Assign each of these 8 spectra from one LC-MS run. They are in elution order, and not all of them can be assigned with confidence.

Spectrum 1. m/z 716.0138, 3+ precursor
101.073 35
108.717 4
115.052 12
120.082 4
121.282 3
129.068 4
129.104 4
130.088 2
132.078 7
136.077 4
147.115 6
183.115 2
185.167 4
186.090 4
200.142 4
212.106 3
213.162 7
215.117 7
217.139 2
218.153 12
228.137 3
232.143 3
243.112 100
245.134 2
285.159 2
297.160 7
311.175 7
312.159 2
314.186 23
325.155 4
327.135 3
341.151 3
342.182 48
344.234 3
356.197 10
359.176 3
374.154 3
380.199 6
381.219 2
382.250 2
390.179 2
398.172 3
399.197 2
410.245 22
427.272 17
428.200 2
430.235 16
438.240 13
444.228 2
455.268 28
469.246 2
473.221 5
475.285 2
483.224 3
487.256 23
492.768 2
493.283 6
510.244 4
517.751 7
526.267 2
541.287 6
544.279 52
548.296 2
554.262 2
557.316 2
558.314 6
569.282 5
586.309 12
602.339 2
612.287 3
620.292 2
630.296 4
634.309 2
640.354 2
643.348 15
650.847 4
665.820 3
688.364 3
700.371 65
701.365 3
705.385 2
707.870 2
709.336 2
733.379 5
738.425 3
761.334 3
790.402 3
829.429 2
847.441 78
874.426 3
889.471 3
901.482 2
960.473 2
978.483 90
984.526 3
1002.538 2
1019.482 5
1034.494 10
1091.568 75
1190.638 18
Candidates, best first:
1. NPFAGEISPVDPYFHQN[Deamidated]GR, probability 0.35
2. something else, probability 0.65
Observed mass: 2145.020 Da
Fragment annotation:
101.073	imm Q
120.082	imm F
136.077	imm Y
212.106	b2
215.117	y2-NH3
232.143	y2
359.176	b3
510.244	y8++
612.287	y5
665.820	y11++
709.336	y12++
1019.482	y8

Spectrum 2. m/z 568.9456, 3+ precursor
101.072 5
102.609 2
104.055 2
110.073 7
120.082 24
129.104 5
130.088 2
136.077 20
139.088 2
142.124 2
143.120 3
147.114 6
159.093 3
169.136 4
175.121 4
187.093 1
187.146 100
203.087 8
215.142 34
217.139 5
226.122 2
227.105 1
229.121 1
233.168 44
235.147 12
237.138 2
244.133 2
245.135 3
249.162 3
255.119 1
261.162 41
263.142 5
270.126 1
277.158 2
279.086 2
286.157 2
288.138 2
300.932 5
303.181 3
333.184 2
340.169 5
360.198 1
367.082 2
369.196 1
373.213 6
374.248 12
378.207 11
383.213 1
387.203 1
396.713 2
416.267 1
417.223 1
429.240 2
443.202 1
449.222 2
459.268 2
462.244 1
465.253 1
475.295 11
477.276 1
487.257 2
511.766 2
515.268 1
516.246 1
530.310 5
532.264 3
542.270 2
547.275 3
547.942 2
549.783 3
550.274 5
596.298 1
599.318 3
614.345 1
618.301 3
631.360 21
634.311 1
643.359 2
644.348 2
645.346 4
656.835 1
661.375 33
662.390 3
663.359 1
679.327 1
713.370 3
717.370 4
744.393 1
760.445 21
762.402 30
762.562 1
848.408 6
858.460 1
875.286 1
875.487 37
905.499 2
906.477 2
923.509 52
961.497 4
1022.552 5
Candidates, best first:
1. MM[Oxidation]LDVHLMVMNPEK with an M+1 precursor, probability 0.60
2. M[Oxidation]MLDVHLMVMNPEK with an M+1 precursor, probability 0.30
The site of the modification is ambiguous.
Protein match: Ribulose-phosphate 3-epimerase (rpe, A0A9Q3SYJ6) | Observed mass: 1703.815 Da (M+1 peak)
Fragment annotation, assuming the first:
104.055	imm M
110.073	imm H
129.104	y1-H2O
130.088	y1-NH3
147.114	y1
244.133	y4++
279.086	b2
373.213	y3
443.202	b4-CH4SO
487.257	y4
542.270	b5-CH4SO
547.275	prec-CH4SO+++
549.783	y9++
599.318	y10++
618.301	y5
656.835	y11++
679.327	b6-CH4SO
713.370	y12++
717.370	y6
848.408	y7
961.497	y8

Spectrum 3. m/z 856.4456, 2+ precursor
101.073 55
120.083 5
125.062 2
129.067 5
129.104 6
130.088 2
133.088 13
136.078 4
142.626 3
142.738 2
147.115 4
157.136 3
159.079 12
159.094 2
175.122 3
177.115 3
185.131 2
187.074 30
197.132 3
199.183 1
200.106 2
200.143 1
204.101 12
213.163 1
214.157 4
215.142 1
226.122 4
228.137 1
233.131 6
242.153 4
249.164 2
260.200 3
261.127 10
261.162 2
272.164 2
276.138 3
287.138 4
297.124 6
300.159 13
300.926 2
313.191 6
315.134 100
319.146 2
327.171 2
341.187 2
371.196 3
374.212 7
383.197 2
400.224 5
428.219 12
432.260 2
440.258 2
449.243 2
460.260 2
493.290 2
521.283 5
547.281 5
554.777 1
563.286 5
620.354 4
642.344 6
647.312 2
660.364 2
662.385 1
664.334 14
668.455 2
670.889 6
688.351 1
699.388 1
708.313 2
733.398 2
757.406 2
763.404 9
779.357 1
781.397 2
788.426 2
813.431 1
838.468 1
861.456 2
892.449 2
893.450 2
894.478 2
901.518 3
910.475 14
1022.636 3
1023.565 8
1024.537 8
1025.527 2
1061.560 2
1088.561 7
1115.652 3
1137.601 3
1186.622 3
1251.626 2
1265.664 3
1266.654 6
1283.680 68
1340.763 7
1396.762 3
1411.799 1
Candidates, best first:
1. DAQIPYLFVTNNSTK with an M+1 precursor, probability 0.90
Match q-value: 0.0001 | Protein match: Acid sugar phosphatase (C122C_1020, A0A9Q3SYL3) | Observed mass: 1710.877 Da (M+1 peak) | Residues the ladder does not order: D1-A2, N12-T14
Fragment annotation:
101.073	imm Q
120.083	imm F
129.104	y1-H2O
130.088	y1-NH3
136.078	imm Y
147.115	y1
159.079	a2
187.074	b2
200.106	internal AQ
214.157	internal QI-CO
233.131	internal PY-CO
242.153	internal QI
261.127	internal PY
261.162	internal LF
287.138	a3
297.124	b3-H2O
313.191	internal AQI
315.134	b3
374.212	internal IPY
400.224	a4
428.219	b4
449.243	y4
521.283	internal PYLF
563.286	y5
620.354	internal PYLFV
642.344	y11++
647.312	y6-NH3
664.334	y6
763.404	y7
893.450	y8-NH3
910.475	y8
1023.565	y9
1186.622	y10
1265.664	y11-H2O
1266.654	y11-NH3
1283.680	y11
1396.762	y12

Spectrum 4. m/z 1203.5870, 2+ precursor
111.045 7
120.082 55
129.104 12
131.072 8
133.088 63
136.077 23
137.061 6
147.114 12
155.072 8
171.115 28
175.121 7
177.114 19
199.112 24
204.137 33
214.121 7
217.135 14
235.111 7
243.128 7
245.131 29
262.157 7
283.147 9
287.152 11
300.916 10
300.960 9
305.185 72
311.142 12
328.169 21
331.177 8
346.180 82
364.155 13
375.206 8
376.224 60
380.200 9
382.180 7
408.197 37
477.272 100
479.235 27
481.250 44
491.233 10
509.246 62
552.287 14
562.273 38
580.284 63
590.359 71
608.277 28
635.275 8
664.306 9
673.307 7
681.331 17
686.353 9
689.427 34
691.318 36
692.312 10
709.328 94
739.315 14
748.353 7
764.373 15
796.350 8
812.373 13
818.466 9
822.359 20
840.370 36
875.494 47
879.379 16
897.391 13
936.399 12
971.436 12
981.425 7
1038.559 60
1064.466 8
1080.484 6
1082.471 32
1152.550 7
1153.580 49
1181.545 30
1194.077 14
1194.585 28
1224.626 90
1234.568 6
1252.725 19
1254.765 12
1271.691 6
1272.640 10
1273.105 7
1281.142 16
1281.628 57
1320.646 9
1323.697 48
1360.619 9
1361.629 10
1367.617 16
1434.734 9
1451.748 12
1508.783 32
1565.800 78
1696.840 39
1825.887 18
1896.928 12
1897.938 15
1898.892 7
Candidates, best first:
1. TPFYAEMGGQVADYGEVLTATGK with an M+1 precursor, probability 0.99
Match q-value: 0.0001 | Protein match: Alanine--tRNA ligase (alaS, A0ABP2B520) | Observed mass: 2405.159 Da (M+1 peak) | Residues the ladder does not order: T1-P2
Fragment annotation:
120.082	imm F
129.104	y1-H2O
136.077	imm Y
147.114	y1
171.115	a2
199.112	b2
204.137	y2
217.135	internal PF-CO
235.111	internal YA
245.131	internal PF
283.147	internal FY-CO
305.185	y3
311.142	internal FY
328.169	b3-H2O
346.180	b3
364.155	internal YAE
376.224	y4
382.180	internal FYA
408.197	internal PFY
477.272	y5
479.235	internal PFYA
481.250	a4
491.233	b4-H2O
509.246	b4
552.287	a5
562.273	b5-H2O
580.284	b5
590.359	y6
608.277	internal PFYAE
681.331	a6
689.427	y7
691.318	b6-H2O
709.328	b6
812.373	a7
818.466	y8
822.359	b7-H2O
840.370	b7
875.494	y9
879.379	b8-H2O
897.391	b8
936.399	b9-H2O
1038.559	y10
1064.466	b10-H2O
1082.471	b10
1153.580	y11
1181.545	b11
1194.077	prec-H2O++
1194.585	prec-H2O++ isotope
1224.626	y12
1234.568	b12-H2O
1323.697	y13
1367.617	b13
1434.734	y14-NH3
1451.748	y14
1508.783	y15
1565.800	y16
1696.840	y17
1825.887	y18
1896.928	y19
1897.938	y19 isotope

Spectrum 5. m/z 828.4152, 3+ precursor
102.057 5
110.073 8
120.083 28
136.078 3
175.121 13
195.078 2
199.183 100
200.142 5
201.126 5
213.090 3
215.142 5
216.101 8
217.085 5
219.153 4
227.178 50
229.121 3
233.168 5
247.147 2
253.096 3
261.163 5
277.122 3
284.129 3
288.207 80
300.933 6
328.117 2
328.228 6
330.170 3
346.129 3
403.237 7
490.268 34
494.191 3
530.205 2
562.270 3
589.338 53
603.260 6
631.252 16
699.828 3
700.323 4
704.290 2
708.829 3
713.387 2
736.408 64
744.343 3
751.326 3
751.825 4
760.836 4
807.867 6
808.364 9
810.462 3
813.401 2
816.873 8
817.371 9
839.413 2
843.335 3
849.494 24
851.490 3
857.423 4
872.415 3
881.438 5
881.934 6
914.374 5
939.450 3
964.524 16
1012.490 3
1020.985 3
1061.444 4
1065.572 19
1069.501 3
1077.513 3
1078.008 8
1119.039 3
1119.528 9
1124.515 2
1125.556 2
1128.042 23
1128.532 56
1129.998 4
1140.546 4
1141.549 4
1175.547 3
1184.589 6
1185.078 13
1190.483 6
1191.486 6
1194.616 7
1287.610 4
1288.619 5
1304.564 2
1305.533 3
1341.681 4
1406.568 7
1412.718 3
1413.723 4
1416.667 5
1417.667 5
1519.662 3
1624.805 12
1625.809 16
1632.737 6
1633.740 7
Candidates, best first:
1. ILTNYDHPDAFETDLFVSDLR with an M+2 precursor, probability 0.99
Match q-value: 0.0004 | Observed mass: 2482.224 Da (M+2 peak) | Residues the ladder does not order: N4-D6, P8-D9
Fragment annotation:
102.057	imm E
110.073	imm H
120.083	imm F
136.078	imm Y
175.121	y1
199.183	a2
201.126	internal DL-CO
213.090	internal PD
215.142	internal LT
216.101	internal TN
217.085	internal TD
219.153	internal FV-CO
227.178	b2
229.121	internal DL
233.168	internal LF-CO
247.147	internal FV
253.096	internal DH
261.163	internal LF
277.122	internal FE
284.129	internal PDA
288.207	y2
328.117	internal ETD-H2O
328.228	b3
330.170	internal TDL
346.129	internal ETD
403.237	y3
490.268	y4
494.191	internal TNYD
530.205	internal NYDH
589.338	y5
699.828	b12-H2O++
700.323	b12-NH3++
708.829	b12++
736.408	y6
807.867	b14-H2O++
808.364	b14-NH3++
816.873	b14++
817.371	b14++ isotope
839.413	b7-H2O
849.494	y7
857.423	b7
881.438	y15++
881.934	y15++ isotope
964.524	y8
1065.572	y9
1069.501	b9
1077.513	y18++
1078.008	y18++ isotope
1140.546	b10
1141.549	b10 isotope
1194.616	y10
1287.610	b11
1288.619	b11 isotope
1341.681	y11
1412.718	y12
1413.723	y12 isotope
1416.667	b12
1417.667	b12 isotope
1624.805	y14
1625.809	y14 isotope
1632.737	b14
1633.740	b14 isotope

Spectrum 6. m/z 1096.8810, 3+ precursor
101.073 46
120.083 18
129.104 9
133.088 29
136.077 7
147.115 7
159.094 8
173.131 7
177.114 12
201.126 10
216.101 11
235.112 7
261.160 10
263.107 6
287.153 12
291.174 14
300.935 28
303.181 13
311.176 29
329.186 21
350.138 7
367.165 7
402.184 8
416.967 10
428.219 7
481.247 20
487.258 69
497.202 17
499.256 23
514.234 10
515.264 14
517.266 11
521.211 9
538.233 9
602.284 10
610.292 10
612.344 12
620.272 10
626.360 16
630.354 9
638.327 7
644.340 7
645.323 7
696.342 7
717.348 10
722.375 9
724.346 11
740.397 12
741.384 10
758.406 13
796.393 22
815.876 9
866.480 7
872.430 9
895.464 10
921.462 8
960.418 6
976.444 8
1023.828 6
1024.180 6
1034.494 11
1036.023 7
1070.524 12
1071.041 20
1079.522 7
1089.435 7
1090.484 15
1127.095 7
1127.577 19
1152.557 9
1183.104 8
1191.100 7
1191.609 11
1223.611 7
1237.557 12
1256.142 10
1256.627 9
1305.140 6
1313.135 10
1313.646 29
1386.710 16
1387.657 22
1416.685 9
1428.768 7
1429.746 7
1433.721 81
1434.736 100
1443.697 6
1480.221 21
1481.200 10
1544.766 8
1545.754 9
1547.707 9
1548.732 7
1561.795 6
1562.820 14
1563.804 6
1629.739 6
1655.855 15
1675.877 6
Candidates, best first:
1. ISQWFDEQLAN[Deamidated]IVIAQNKVEENDDPENK with an M+1 precursor, probability 0.70
2. ISQWFDEQLANIVIAQN[Deamidated]KVEENDDPENK with an M+1 precursor, probability 0.10
3. ISQWFDEQ[Deamidated]LANIVIAQNKVEENDDPENK with an M+1 precursor, probability 0.05
4. something else, probability 0.15
Observed mass: 3287.621 Da (M+1 peak)
Fragment annotation, assuming the first:
101.073	imm Q
120.083	imm F
129.104	y1-H2O
147.115	y1
159.094	imm W
173.131	a2
201.126	b2
261.160	y2
311.176	b3-H2O
329.186	b3
402.184	internal SQW
428.219	internal QLAN[Deamidated]
487.258	y4
515.264	b4
602.284	y5
921.462	y16++
1071.041	y19++
1089.435	y9
1127.577	y20++
1183.104	y21-NH3++
1191.609	y21++
1256.142	y22++
1305.140	y23-NH3++
1313.646	y23++
1480.221	y25++
1629.739	y14

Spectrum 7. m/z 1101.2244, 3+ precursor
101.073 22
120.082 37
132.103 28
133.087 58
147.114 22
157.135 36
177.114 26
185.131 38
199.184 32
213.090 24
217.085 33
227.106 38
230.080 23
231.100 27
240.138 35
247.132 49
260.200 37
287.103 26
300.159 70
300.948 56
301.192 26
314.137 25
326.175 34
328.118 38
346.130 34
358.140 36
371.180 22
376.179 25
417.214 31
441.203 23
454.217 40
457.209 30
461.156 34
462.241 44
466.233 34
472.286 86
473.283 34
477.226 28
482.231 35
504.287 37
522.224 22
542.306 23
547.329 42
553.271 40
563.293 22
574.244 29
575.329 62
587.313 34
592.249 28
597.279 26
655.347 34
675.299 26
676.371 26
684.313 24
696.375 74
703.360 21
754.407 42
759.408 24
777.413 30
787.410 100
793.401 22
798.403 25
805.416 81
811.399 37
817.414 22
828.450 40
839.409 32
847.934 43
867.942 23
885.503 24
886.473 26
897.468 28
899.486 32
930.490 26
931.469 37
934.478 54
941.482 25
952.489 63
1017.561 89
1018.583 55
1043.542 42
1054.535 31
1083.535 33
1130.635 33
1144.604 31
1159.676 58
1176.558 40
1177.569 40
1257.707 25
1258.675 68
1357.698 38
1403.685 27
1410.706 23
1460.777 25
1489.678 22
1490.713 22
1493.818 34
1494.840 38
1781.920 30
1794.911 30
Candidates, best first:
1. EGILFEQIAANTGHNVVSPEPAAM[Oxidation]TIDTEDL with an M+3 precursor, probability 0.60
2. EGILFEQIAANTGHNVVSP[Oxidation]EPAAMTIDTEDL with an M+3 precursor, probability 0.25
3. something else, probability 0.15
The site of the modification is ambiguous.
Protein match: Exopolyphosphatase (C122C_0191, A0A9Q3XSC2) | Observed mass: 3300.651 Da (M+3 peak)
Fragment annotation, assuming the first:
101.073	imm Q
120.082	imm F
132.103	y1
247.132	y2
300.159	b3
376.179	y3
477.226	y4
542.306	b5-H2O
574.244	y5-H2O
592.249	y5
798.403	b15++
817.414	b7
839.409	b16-NH3++
847.934	b16++
897.468	b17++
930.490	b8
1176.558	y23-NH3++

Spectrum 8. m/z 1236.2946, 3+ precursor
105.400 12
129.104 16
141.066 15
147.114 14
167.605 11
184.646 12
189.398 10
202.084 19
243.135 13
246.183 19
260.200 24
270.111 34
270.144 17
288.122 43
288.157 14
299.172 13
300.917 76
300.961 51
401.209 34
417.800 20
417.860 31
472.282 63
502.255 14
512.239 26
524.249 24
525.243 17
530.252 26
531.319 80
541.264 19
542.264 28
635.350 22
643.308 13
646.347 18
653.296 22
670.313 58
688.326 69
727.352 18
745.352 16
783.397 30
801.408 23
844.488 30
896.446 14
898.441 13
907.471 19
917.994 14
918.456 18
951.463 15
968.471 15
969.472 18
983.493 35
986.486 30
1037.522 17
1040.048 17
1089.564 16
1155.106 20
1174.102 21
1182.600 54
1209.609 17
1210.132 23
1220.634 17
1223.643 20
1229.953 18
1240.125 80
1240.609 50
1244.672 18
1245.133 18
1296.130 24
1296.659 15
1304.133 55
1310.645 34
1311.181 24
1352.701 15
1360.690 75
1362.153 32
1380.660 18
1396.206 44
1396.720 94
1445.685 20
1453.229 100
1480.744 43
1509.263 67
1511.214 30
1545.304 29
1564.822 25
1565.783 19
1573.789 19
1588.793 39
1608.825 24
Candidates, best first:
1. GTELESAINALQDGEVLMVENTRFEDVVDGVEVK with an M+1 precursor, probability 0.99
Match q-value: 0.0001 | Protein match: Phosphoglycerate kinase (pgk, A0A9Q3SV66) | Observed mass: 3705.862 Da (M+1 peak) | Residues the ladder does not order: G1-E3, G14-E15, M18-D26, G30-E32
Fragment annotation:
129.104	y1-H2O
141.066	b2-H2O
147.114	y1
243.135	internal EL
246.183	y2
270.111	b3-H2O
288.122	b3
401.209	b4
502.255	a5
512.239	b5-H2O
530.252	b5
531.319	y5
646.347	y6
670.313	b7-H2O
688.326	b7
783.397	b8-H2O
801.408	b8
844.488	y8
968.471	b10-H2O
969.472	b10-NH3
983.493	y17++
986.486	b10
1040.048	y18++
1089.564	y19++
1174.102	y21-NH3++
1182.600	y21++
1209.609	b12-H2O
1229.953	prec-H2O+++
1240.125	y22++
1304.133	y23++
1360.690	y24++
1396.206	y25++
1453.229	y26++
1545.304	y28++
1588.793	y29++

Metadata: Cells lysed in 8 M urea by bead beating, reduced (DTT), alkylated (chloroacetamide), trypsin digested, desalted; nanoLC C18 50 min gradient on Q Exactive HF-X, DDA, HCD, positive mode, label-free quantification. Experimental condition: material: bacterial cells; medium: meat simulation medium; time: exponential growth phase. Protease for the digest: trypsin. Note that the data were acquired on Q Exactive HF-X with HCD fragmentation.